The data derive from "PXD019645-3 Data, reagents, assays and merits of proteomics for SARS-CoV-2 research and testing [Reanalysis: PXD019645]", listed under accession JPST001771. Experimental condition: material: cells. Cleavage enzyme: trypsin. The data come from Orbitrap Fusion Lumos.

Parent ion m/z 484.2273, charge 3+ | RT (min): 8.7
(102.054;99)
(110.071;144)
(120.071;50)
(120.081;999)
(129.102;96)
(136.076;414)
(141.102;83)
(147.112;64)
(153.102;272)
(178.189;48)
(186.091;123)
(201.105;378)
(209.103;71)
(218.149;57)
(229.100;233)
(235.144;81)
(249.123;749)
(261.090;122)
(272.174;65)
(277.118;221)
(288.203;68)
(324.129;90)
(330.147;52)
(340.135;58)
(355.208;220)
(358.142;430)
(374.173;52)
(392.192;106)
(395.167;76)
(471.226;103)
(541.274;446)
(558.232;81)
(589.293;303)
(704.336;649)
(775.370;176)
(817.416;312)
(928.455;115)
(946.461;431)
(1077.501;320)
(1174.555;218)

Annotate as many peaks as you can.
y1 = 147.112; y2 = 218.149; y3 = 355.208; y5 = 541.274; y6 = 704.336; y7 = 817.416; y8 = 946.461; y9 = 1077.501; y10 = 1174.555; y10^3 = 392.192; b2 = 277.118; b3 = 374.173; y1-H2O = 129.102; y8-H2O = 928.455; a2 = 249.123; int. PM-CO = 201.105; int. HA = 209.103; int. PM = 229.100; int. ME = 261.090; int. GEH = 324.129; int. EPM-H2O = 340.135; int. EPM = 358.142; int. GEHA = 395.167; int. PMEL = 471.226; E immonium = 102.054; H immonium = 110.071; F immonium = 120.081; Y immonium = 136.076

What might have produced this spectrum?
FEPMELYGEHAK (0.99)